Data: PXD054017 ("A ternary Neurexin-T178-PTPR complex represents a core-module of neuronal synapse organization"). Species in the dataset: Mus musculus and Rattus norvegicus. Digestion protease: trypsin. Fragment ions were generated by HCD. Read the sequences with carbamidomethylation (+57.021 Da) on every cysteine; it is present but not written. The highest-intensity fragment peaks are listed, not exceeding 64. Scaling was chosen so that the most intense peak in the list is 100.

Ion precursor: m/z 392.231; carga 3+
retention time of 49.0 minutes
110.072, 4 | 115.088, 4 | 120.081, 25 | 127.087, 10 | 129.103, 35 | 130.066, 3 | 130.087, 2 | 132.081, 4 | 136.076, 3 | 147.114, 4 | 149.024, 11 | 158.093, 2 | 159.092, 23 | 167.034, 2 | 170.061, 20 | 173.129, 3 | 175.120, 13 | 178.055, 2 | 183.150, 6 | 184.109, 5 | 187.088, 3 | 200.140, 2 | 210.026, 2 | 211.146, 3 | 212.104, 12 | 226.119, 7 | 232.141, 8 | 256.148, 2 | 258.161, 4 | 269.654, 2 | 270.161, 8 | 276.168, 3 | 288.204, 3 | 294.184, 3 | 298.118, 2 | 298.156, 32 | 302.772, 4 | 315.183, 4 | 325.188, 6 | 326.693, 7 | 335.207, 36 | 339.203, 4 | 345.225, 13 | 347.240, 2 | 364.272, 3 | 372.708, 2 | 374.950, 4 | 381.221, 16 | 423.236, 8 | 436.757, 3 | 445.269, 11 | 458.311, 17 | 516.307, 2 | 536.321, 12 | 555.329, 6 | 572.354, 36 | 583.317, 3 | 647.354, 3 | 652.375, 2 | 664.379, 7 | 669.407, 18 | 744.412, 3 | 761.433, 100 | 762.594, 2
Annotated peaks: y1 175.120 | y2 276.168 | y3 423.236 | y4 536.321 | y5 664.379 | y6 761.433 | y6^2+ 381.221 | y7^2+ 445.269 | y1-NH3 158.093 | y5-NH3 647.354 | y6-NH3 744.412 | y6-NH3^2+ 372.708 | y7-NH3^2+ 436.757 | a2 258.161 | internal PQL 339.203 | imm(F) 120.081 | imm(W) 159.092
Call: VWKPQLFTR (99%)
PTMs: none | Precursor neutral mass: 1173.671 Da
Probable co-eluting peptide: LPNLLGR [z=2] - b2 211.146 | y2 232.141 | b3 325.188 | y3 345.225 | y4 458.311 | y5 572.354 | y6 669.407